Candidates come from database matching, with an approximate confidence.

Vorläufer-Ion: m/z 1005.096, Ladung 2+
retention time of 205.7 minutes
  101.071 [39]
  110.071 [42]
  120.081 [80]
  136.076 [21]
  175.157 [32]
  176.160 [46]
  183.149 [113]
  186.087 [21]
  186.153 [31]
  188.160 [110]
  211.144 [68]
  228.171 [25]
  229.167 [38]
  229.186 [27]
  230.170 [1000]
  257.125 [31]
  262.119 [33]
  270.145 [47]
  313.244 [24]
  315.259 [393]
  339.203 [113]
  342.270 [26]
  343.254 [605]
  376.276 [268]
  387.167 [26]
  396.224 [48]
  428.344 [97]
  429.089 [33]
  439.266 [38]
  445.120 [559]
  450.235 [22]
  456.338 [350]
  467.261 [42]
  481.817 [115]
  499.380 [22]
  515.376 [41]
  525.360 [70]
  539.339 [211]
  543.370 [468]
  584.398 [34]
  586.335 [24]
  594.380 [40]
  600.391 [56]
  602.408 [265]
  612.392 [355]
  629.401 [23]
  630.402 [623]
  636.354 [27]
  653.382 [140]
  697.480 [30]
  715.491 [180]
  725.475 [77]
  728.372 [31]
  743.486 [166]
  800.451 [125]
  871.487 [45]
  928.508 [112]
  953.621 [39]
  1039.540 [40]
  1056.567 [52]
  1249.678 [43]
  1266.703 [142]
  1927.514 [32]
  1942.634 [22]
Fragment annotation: 376.276 -> y1; 539.339 -> y2; 653.382 -> y3; 800.451 -> y4; 871.487 -> y5; 928.508 -> y6; 1056.567 -> y7; 1266.703 -> y9; 343.254 -> b1; 456.338 -> b2; 543.370 -> b3; 630.402 -> b4; 743.486 -> b5; 953.621 -> b7; 636.354 -> y3-NH3; 1039.540 -> y7-NH3; 1249.678 -> y9-NH3; 525.360 -> b3-H2O; 612.392 -> b4-H2O; 725.475 -> b5-H2O; 315.259 -> a1; 428.344 -> a2; 515.376 -> a3; 602.408 -> a4; 715.491 -> a5; 183.149 -> int(IP-CO); 186.087 -> int(QG); 211.144 -> int(IP); 257.125 -> int(QGA); 262.119 -> int(FN); 339.203 -> int(PLQ); 396.224 -> int(PLQG); 467.261 -> int(PLQGA); 101.071 -> immonium Q; 120.081 -> immonium F; 136.076 -> immonium Y; 230.170 -> whole tag
Sequence: [TMT6plex]-LISSIPLQGAFNYK[TMT6plex]
Assignment confidence: almost certain, 99%
Modifications: a TMT 6/10/11-plex tag on the N-terminus and a TMT 6/10/11-plex tag on K14 | Calculated mass: 2008.1763 Da | Matched intensity: 81% | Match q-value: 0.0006 | Protein match: Prolactin-inducible protein (PIP, P12273) | Position in protein: 72-85 | Taxon: Homo sapiens | Observed mass: 2008.177 Da | Order not shown by the fragments: P6-L7

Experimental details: The sample under study is from Homo sapiens. The study sought seminal plasma proteome signatures of infertile men grouped by semen parameters (normozoospermic, asthenozoospermic, oligozoospermic, azoospermic; 4 each). It used TMT 10-plex quantification in two multiplex pools, each with 8 patient samples plus a pooled internal control, and analysed stable-protein pairs. The single deposited run is one multiplexed pool mixing several patient groups. Conditions of this sample: material: seminal plasma. The proteins were cleaved with trypsin. Measured on LTQ Orbitrap Velos (HCD).